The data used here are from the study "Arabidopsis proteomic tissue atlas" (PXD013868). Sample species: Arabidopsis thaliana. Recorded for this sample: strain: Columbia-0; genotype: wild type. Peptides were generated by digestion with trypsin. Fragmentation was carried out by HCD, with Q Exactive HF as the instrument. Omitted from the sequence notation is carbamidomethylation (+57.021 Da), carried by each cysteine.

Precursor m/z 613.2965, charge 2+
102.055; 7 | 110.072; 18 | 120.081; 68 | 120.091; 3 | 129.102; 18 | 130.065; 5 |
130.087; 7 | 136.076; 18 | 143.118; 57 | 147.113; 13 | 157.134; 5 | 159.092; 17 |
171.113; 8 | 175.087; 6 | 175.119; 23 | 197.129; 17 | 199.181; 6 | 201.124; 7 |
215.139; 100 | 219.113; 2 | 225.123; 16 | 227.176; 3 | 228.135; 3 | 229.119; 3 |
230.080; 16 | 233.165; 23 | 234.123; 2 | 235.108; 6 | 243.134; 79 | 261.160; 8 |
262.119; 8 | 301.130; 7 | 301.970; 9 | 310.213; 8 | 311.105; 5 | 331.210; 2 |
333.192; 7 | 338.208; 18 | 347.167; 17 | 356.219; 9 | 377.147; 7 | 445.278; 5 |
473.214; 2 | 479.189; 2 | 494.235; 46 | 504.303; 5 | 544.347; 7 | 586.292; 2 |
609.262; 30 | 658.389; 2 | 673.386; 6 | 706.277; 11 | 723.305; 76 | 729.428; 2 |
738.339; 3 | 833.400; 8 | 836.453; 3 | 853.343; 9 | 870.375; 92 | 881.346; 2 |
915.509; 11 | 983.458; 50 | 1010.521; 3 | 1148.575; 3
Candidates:
* ELLFNDFGDR, 99%
Mods: none
Chemical formula: C55H80N14O18
Calculated mass: 1224.5775 Da
Precursor error: +0.8 ppm
Bonds covered: 7 of 9
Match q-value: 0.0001
Neutral mass: 1224.578 Da
Labelled peaks:
102.055; 7 (a1) | 110.072; 18 (?) | 120.081; 68 (immonium F) | 120.091; 3 (?) | 129.102; 18 (?) | 130.065; 5 (?) |
130.087; 7 (?) | 136.076; 18 (?) | 143.118; 57 (?) | 147.113; 13 (?) | 157.134; 5 (?) | 159.092; 17 (?) |
171.113; 8 (?) | 175.087; 6 (?) | 175.119; 23 (y1) | 197.129; 17 (?) | 199.181; 6 (int LL-CO) | 201.124; 7 (?) |
215.139; 100 (a2) | 219.113; 2 (?) | 225.123; 16 (b2-H2O) | 227.176; 3 (int LL) | 228.135; 3 (?) | 229.119; 3 (?) |
230.080; 16 (?) | 233.165; 23 (int LF-CO) | 234.123; 2 (int FN-CO) | 235.108; 6 (?) | 243.134; 79 (b2) | 261.160; 8 (int LF) |
262.119; 8 (int FN) | 301.130; 7 (?) | 301.970; 9 (?) | 310.213; 8 (?) | 311.105; 5 (?) | 331.210; 2 (?) |
333.192; 7 (?) | 338.208; 18 (b3-H2O) | 347.167; 17 (y3) | 356.219; 9 (b3) | 377.147; 7 (int FND) | 445.278; 5 (?) |
473.214; 2 (?) | 479.189; 2 (?) | 494.235; 46 (y4) | 504.303; 5 (?) | 544.347; 7 (?) | 586.292; 2 (?) |
609.262; 30 (y5) | 658.389; 2 (?) | 673.386; 6 (?) | 706.277; 11 (y6-NH3) | 723.305; 76 (y6) | 729.428; 2 (?) |
738.339; 3 (?) | 833.400; 8 (?) | 836.453; 3 (?) | 853.343; 9 (y7-NH3) | 870.375; 92 (y7) | 881.346; 2 (?) |
915.509; 11 (?) | 983.458; 50 (y8) | 1010.521; 3 (?) | 1148.575; 3 (?)